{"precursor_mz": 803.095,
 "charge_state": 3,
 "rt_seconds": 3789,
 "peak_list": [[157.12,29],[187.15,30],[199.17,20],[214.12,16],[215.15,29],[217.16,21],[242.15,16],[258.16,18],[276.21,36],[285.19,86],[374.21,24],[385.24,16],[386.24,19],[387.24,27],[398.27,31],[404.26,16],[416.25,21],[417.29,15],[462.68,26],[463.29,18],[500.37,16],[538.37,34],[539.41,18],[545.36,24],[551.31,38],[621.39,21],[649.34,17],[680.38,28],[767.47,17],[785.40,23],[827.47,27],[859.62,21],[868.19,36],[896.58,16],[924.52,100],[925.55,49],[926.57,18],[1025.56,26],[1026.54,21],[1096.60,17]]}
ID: GVQLFKPPTLETATPFEFQEK (0.99)
Chemical formula: C113H171N25O33
Theoretical neutral mass: 2406.2471 Da
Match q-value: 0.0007
Protein match: Paraflagellar rod component (Tb08.29O9.260, Q580G8)
Residues: 69-89
Species: Trypanosoma brucei
Precursor neutral mass: 2406.263 Da
Stretches of unproven order: G1-V2, P7-T12, E20-K21
Fragment ions: 924.52 = y7, 285.19 = b3, 925.55 = y7+i, 551.31 = y4, 276.21 = y2, 868.19 = y15^2, 398.27 = b4, 157.12 = b2, 680.38 = y5, 827.47 = y6, 387.24 = y3-17, 462.68 = y7^2, 1025.56 = y8, 545.36 = b5, 1026.54 = y8+i, 258.16 = y2-18, 1096.60 = y9, 404.26 = y3

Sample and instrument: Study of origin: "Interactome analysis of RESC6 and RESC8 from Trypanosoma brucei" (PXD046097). The sample was taken from Trypanosoma brucei. Sample details: strain: procyclic form 29-13; material: mitochondrial extract; extract: streptavidin pulldown of biotinylated proteins; genotype: parental (no TurboID). Cleavage enzyme: trypsin. Peptides were fragmented with HCD and the spectra were recorded on Orbitrap Fusion Lumos. MS2 resolution: low (0.5 m/z tolerance).